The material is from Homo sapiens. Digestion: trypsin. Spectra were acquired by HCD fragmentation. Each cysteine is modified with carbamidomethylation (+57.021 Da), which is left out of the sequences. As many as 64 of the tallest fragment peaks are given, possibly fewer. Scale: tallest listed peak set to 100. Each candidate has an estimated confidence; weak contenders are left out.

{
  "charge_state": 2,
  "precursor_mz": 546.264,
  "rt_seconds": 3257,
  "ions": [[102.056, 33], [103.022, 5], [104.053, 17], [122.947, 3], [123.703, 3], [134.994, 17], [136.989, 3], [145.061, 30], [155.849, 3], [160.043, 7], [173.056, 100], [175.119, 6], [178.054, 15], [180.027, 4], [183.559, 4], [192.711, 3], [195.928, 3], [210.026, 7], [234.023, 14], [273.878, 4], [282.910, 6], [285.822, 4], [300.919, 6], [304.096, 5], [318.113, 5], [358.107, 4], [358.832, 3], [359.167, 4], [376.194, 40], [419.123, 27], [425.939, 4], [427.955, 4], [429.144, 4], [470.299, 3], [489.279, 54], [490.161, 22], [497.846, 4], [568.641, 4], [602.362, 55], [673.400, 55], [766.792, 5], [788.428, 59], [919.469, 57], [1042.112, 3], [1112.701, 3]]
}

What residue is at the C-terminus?
R (arginine).

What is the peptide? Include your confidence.
(carb)-EMDALINSR
ID confidence: very high
Also possible: -

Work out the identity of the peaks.
173.056 = b(1)+, 788.428 = y(7)+, 919.469 = y(8)+, 602.362 = y(5)+, 673.400 = y(6)+, 489.279 = y(4)+, 376.194 = y(3)+, 102.056 = immonium E, 145.061 = a(1)+, 419.123 = b(3)+, 490.161 = b(4)+, 104.053 = immonium M, 175.119 = y(1)+, 318.113 = int(MDA), 304.096 = b(2)+, 359.167 = y(3)-NH3+

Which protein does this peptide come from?
Zinc finger protein with KRAB and SCAN domains 2 (ZKSCAN2, Q63HK3), residues 578 to 586.

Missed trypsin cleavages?
No missed sites.